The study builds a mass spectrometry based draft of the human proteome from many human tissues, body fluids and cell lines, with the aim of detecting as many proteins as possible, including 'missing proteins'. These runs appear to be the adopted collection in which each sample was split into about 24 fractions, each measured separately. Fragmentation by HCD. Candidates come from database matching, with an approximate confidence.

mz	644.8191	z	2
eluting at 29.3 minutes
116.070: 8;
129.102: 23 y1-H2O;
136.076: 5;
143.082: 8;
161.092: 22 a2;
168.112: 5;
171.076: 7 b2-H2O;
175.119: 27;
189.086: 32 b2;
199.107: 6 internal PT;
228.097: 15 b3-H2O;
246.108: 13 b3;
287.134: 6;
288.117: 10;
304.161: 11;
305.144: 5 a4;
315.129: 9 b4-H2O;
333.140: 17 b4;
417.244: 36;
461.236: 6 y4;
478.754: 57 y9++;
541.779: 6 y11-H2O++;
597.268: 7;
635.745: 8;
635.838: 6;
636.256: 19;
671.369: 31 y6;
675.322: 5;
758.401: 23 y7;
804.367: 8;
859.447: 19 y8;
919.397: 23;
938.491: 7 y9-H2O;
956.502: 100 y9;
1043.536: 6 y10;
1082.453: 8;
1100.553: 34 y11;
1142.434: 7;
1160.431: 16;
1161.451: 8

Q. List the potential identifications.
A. STGSPTSPLNAEK
Confidence in the match: very strong

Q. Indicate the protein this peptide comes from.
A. Myosin light chain kinase, smooth muscle (MYLK, Q15746), residues 1773 to 1785.